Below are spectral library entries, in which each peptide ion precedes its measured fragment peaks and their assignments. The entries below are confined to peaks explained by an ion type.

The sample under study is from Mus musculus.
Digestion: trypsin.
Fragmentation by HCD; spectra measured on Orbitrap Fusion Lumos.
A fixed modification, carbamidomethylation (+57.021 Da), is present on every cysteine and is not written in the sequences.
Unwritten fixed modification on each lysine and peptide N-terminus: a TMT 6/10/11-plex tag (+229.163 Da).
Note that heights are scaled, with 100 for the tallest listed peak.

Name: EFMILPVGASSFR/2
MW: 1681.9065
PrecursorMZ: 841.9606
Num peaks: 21
120.08 17 imm F
158.09 9 y1-17
169.13 11 internal PV-28
175.12 35 y1
197.13 12 internal PV
230.17 100 cleaved tag
279.12 10 internal FM
325.19 12 internal PVGA
331.22 37 a1
359.21 53 b1
478.28 14 a2
506.28 52 b2
609.33 20 a3
637.32 84 b3
722.41 13 a4
750.41 60 b4
803.41 12 y8-17
820.43 50 y8
863.49 31 b5
933.52 16 y9
1324.71 19 y12
Estimated probability: 99%

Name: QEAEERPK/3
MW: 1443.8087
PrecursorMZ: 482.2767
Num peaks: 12
230.17 83 cleaved tag
315.22 30 y3^2
358.23 23 b1
376.28 53 y1
379.74 56 y4^2
473.33 100 y2
479.78 19 y6^2
486.75 32 b6^2
487.27 39 b2
558.31 35 b3
612.40 15 y3-17
687.35 34 b4
Estimated probability: 99%

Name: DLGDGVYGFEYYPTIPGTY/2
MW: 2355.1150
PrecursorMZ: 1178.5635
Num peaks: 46
120.08 11 imm F
136.08 37 imm Y
155.08 33 internal PG
159.08 10 internal GT
171.11 6 internal LG
177.10 9 internal GF-28
181.10 34 internal PT-18
182.08 29 y1
199.11 11 internal PT
205.10 7 internal GF
221.09 5 internal YG
230.17 19 cleaved tag
238.12 6 internal PGT-18
256.13 50 internal PGT
265.12 27 y2-18
277.12 7 internal FE
283.13 30 y2
293.11 4 internal EY
322.14 28 y3-18
334.14 5 internal GFE
340.15 5 y3
345.20 45 b1
368.16 5 internal YGF
419.19 29 y4-18
430.29 9 a2
437.20 35 y4
458.28 20 b2
515.30 12 b3
612.32 5 b4-18
630.33 94 b4
687.35 75 b5
758.42 52 a6
768.41 8 b6-18
786.42 100 b6
921.49 13 a7
949.48 38 b7
1006.50 63 b8
1125.57 17 a9
1126.58 22 a9 M+1
1153.57 24 b9
1254.62 12 a10
1282.61 48 b10
1417.68 10 a11
1418.69 12 a11 M+1
1445.68 13 b11
1446.68 19 b11 M+1
Estimated probability: 99%

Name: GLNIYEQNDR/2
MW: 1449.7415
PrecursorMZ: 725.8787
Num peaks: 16
136.08 9 imm Y
158.09 19 y1-17
175.12 62 y1
230.17 100 cleaved tag
273.12 15 y2-17
287.19 26 b1
372.28 28 a2
387.16 16 y3-17
514.32 56 b3
532.25 25 y4
599.41 37 a4
627.40 49 b4
790.46 41 b5
824.35 23 y6
919.51 29 b6
1051.48 15 y8
Estimated probability: 99%

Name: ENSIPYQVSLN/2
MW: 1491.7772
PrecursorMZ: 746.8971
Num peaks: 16
136.08 7 imm Y
228.13 5 y2-18
230.17 74 cleaved tag
331.22 6 a1
359.21 5 b1
389.18 28 internal PYQ
473.26 12 b2
532.29 17 a3
542.28 11 b3-18
560.29 87 b3
645.38 38 a4
655.36 14 b4-18
673.37 100 b4
905.49 6 a6
933.49 23 b6
1061.55 5 b7
Estimated probability: 95%